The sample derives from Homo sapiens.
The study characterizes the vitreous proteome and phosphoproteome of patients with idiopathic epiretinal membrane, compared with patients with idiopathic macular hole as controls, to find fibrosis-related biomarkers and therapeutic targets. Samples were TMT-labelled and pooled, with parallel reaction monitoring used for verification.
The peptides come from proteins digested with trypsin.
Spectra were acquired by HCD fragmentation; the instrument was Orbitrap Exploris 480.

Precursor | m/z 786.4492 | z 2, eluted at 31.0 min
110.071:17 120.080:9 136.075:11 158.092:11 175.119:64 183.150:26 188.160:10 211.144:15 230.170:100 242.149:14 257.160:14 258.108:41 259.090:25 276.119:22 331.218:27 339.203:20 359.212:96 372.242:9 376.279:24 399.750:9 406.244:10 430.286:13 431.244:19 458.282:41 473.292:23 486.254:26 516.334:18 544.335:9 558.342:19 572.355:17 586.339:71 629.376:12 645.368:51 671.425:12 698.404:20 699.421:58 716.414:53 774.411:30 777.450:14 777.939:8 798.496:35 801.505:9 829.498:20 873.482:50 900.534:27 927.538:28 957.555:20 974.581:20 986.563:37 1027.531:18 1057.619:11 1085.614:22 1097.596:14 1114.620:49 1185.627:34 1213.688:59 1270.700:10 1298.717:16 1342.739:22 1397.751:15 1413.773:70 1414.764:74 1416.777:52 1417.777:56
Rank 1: [+229.1629]-EVQLVETGGGLIQ [very strong, 98%]
Modifications: a TMT 6/10/11-plex tag on the N-terminus
Chemical formula: C66[13C]4H119N16[15N]O23
Mass error: +4.4 ppm
Share of listed intensity explained: 45%
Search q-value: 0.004
Peptide ends: one end was not made by the enzyme
Stretches of unproven order: T7-G8, G9-Q13
Marked peaks:
645.368 → y7
774.411 → y8
873.482 → y9
986.563 → y10
1114.620 → y11
1213.688 → y12
359.212 → b1
458.282 → b2
586.339 → b3
699.421 → b4
798.496 → b5
927.538 → b6
1085.614 → b8
1097.596 → y11-NH3
331.218 → a1
430.286 → a2
558.342 → a3
1057.619 → a8
777.450 → prec-H2O++
777.939 → prec-NH3++
230.170 → intact tag